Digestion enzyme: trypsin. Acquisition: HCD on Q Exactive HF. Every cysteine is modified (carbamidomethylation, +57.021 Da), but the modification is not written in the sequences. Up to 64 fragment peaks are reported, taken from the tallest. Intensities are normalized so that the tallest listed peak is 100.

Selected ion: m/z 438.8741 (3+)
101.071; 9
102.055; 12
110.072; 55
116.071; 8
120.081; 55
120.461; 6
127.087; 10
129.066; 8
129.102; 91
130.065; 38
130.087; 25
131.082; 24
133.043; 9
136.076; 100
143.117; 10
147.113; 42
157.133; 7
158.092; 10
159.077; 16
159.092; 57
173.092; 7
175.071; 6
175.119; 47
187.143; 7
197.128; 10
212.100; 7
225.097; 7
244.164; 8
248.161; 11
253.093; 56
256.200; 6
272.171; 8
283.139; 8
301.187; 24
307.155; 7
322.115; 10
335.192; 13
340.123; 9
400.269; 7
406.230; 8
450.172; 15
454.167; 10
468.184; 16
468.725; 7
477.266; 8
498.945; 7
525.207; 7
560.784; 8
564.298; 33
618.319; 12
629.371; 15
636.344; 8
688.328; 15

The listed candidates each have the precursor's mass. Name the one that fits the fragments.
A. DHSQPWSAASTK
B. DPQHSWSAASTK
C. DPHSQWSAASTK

Answer: A, DHSQPWSAASTK. The number of matched b and y ions is 9 for A, 6 for B and 6 for C.

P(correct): 99%
Peak identities: 101.071 is imm(Q), 110.072 is imm(H), 116.071 is y2-NH3²⁺, 129.102 is y1-H2O, 130.087 is y1-NH3, 147.113 is y1, 225.097 is a2, 248.161 is y2, 253.093 is b2, 322.115 is b3-H2O, 335.192 is y3, 340.123 is b3, 406.230 is y4, 450.172 is b4-H2O, 468.184 is b4, 477.266 is y5, 564.298 is y6